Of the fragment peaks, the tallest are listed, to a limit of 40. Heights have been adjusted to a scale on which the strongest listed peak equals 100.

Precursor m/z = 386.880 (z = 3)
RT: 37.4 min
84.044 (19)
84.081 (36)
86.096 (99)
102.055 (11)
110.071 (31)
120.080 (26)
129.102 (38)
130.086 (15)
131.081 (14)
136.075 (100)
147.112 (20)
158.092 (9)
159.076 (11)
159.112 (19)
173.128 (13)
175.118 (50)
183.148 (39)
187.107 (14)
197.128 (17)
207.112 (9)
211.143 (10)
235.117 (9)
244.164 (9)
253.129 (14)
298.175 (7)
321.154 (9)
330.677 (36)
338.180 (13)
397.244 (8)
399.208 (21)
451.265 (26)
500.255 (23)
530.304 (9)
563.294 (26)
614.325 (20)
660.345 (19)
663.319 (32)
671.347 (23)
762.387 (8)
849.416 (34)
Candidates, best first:
#1 VPISVYTSHR (very strong)
Monoisotopic mass: 1157.6193 Da | Explained intensity: 55% | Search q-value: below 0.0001 | Neutral mass: 1157.618 Da
Fragment assignments:
immonium L/I	86.096
immonium H	110.071
immonium Y	136.075
y1-NH3	158.092
int(SV-CO)	159.112
y1	175.118
int(PI-CO)	183.148
int(SV)	187.107
b2	197.128
int(PI)	211.143
int(PIS)	298.175
b4	397.244
y3	399.208
y4	500.255
y5	663.319
y6	762.387
y7	849.416

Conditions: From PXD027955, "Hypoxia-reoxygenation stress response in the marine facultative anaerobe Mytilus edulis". Sample source (organism): Mytilus edulis. Proteolysis: trypsin. Mass spectrometer: Q Exactive.